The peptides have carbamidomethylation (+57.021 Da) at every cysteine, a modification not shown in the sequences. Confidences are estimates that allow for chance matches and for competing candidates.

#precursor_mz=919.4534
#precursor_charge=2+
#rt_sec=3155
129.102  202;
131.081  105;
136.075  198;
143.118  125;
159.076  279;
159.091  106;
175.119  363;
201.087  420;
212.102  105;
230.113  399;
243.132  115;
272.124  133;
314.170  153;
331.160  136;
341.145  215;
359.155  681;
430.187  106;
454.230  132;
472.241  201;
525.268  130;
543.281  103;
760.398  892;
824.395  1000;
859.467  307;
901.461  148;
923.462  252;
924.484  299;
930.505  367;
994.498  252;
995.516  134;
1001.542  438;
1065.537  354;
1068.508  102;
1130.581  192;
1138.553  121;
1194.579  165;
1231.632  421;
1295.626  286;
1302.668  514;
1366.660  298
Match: SAAEIATEAAVPM[+15.9949]EYLR
Assignment confidence: firm, 99%
Molecular formula: C79H128N20O28S | Monoisotopic mass: 1836.8928 Da | Error: -0.3 ppm | Backbone bonds with an ion: 11 of 16 | From protein: Cytochrome b-c1 complex subunit Rieske, mitochondrial (PTTT1_LOCUS38781, A0A8J9TBG7) | Taxon: Phaeodactylum tricornutum | Order not fixed by the main ion series: S1-A2, P12-L16
Peak identities:
  824.395 y6
  760.398 y6-CH4SO
  359.155 b4
  1302.668 y12-CH4SO
  1001.542 y9-CH4SO
  1231.632 y11-CH4SO
  201.087 internal AE
  230.113 b3
  930.505 y8-CH4SO
  175.119 y1
  1065.537 y9
  859.467 y7-CH4SO
  1366.660 y12
  1295.626 y11
  159.076 b2
  994.498 y8
  923.462 y7
  341.145 b4-H2O
  472.241 b5
  136.075 immonium Y
  1130.581 y10-CH4SO
  1194.579 y10
  314.170 internal AEI
  331.160 a4
  272.124 internal AAE
  454.230 b5-H2O
  525.268 b6-H2O
  243.132 internal EI
  131.081 a2
  212.102 b3-H2O
  543.281 b6

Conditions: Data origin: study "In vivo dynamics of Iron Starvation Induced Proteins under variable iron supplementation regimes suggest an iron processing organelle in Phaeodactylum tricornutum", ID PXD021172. This sample is of Phaeodactylum tricornutum origin. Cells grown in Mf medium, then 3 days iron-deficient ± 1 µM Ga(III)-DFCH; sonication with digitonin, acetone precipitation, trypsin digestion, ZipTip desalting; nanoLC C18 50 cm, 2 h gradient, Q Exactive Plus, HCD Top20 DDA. Conditions of this sample: material: cells. The proteins were cleaved with trypsin. The mass spectrometer was Q Exactive Plus.